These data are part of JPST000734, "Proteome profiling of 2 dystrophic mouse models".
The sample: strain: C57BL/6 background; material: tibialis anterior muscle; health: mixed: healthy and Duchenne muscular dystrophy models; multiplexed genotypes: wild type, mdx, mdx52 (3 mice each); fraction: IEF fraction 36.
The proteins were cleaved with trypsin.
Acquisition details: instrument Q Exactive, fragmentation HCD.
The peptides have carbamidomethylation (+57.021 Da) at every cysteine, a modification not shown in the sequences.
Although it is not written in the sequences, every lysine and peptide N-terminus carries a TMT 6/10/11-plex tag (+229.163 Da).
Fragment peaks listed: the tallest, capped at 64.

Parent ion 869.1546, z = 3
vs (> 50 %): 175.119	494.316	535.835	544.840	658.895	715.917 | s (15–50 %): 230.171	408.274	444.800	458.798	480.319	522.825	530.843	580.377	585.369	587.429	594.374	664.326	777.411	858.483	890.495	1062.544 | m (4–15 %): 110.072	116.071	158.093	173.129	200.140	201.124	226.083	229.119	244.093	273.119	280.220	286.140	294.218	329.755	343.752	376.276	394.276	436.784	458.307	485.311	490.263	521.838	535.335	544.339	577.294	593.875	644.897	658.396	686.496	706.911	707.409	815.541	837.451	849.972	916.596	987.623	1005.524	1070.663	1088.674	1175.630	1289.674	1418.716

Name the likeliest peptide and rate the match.
KVETATVENIGDLLSSSIDR [99%]

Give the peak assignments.
544.84	b6(2+)
658.90	b8(2+)
535.84	b6-H2O(2+)
175.12	y1
494.32	b5(2+)
715.92	b9(2+)
408.27	b3(2+)
1062.54	y10
890.50	y8
458.80	b4(2+)
230.17	intact tag
594.37	b7(2+)
585.37	b7-H2O(2+)
664.33	y6
777.41	y7
587.43	b1
858.48	b12(2+)
987.62	b5
201.12	internal TV
294.22	b1(2+)
815.54	b3
707.41	b9-NH3(2+)
1088.67	b6
173.13	internal TV-CO
577.29	y5
244.09	internal EN
706.91	b9-H2O(2+)
1005.52	y9
1175.63	y11
849.97	b12-NH3(2+)
343.75	b2(2+)
286.14	internal IGD
686.50	b2
1289.67	y12
226.08	internal EN-H2O
229.12	internal VE
158.09	y1-NH3
273.12	y2-NH3
1418.72	y13
916.60	b4
1070.66	b6-H2O
485.31	b5-H2O(2+)
490.26	y4

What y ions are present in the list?
y1, y4, y5, y6, y7, y8, y9, y10, y11, y12 and y13.